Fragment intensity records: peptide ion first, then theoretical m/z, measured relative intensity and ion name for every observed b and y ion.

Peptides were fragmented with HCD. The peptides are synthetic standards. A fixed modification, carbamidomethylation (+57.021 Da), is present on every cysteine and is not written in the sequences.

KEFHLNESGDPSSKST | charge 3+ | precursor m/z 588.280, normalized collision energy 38
120.066(26) [y1]
207.098(23) [y2]
258.145(11) [b2]
271.640(14) [b4²⁺]
303.658(60) [y6²⁺]
328.182(9) [b5²⁺]
335.193(34) [y3]
385.203(34) [b6²⁺]
405.213(14) [b3]
422.225(31) [y4]
449.725(26) [b7²⁺]
493.241(11) [b8²⁺]
509.257(40) [y5]
521.751(6) [b9²⁺]
542.272(80) [b4]
579.265(29) [b10²⁺]
606.309(100) [y6]
655.356(34) [b5]
769.399(9) [b6]
778.358(6) [y8]
865.390(9) [y9]
898.442(9) [b7]
994.432(3) [y10]
1042.495(6) [b9]
1157.522(23) [b10]

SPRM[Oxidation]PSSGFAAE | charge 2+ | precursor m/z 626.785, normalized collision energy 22
148.060(13) [y1]
219.098(29) [y2]
290.135(11) [y3]
341.193(2) [b3]
437.203(2) [y4]
482.221(15) [b9²⁺]
488.229(6) [b4]
494.225(2) [y5]
517.740(72) [b10²⁺]
553.258(100) [b11²⁺]
581.257(3) [y6]
583.269(2) [y11²⁺]
585.281(1) [b5]
672.313(6) [b6]
759.345(5) [b7]
765.341(5) [y8]
816.367(5) [b8]
912.377(1) [y9]
963.435(22) [b9]
1034.472(34) [b10]
1105.510(8) [b11]

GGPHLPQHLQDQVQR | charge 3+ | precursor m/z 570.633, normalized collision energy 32
115.050(43) [b2]
175.119(24) [y1]
212.103(10) [b3]
303.178(9) [y2]
349.162(24) [b4]
387.199(3) [y6²⁺]
402.246(11) [y3]
412.712(72) [b8²⁺]
443.741(24) [y7²⁺]
462.246(51) [b5]
469.254(26) [b9²⁺]
512.270(41) [y8²⁺]
530.305(37) [y4]
533.283(19) [b10²⁺]
559.299(7) [b6]
576.299(61) [y9²⁺]
590.797(14) [b11²⁺]
624.826(95) [y10²⁺]
645.331(74) [y5]
654.826(12) [b12²⁺]
681.368(47) [y11²⁺]
687.357(31) [b7]
704.360(5) [b13²⁺]
749.897(19) [y12²⁺]
768.389(3) [b14²⁺]
773.390(100) [y6]
798.424(35) [y13²⁺]
824.416(18) [b8]
886.474(54) [y7]
937.500(5) [b9]
1023.533(16) [y8]
1151.592(20) [y9]
1248.644(10) [y10]